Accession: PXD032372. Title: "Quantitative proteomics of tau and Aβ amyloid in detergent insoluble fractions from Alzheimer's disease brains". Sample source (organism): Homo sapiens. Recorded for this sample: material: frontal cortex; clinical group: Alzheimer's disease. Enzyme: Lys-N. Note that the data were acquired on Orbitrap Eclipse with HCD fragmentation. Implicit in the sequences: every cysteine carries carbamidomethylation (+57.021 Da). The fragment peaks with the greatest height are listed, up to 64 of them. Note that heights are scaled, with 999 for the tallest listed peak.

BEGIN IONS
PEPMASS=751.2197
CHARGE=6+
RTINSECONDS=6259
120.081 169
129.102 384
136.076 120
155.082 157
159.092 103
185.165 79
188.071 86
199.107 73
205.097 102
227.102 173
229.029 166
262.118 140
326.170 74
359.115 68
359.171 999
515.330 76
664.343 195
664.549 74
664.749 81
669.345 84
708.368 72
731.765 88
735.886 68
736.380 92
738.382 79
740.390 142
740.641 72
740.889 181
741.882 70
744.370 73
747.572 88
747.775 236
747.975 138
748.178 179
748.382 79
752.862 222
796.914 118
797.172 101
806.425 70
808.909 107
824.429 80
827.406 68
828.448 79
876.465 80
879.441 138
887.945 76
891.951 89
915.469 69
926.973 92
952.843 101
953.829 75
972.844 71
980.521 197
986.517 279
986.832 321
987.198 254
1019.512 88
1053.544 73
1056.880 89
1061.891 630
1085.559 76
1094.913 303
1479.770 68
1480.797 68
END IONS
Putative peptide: KVKVENHYDFQDIASVVALTQTYATAEPFIDSKYDIRVQ
Est. probability: 60%
Observed mass: 4501.275 Da
Interpreted peaks:
- 120.081: immonium F
- 136.076: immonium Y
- 515.330: y4
- 740.889: y12²⁺
- 748.382: precursor-NH3⁶⁺
- 796.914: y13-NH3²⁺
- 808.909: b13²⁺
- 879.441: b15-NH3²⁺
- 887.945: b15²⁺
- 926.973: y16²⁺
- 980.521: b8-H2O
- 1480.797: y12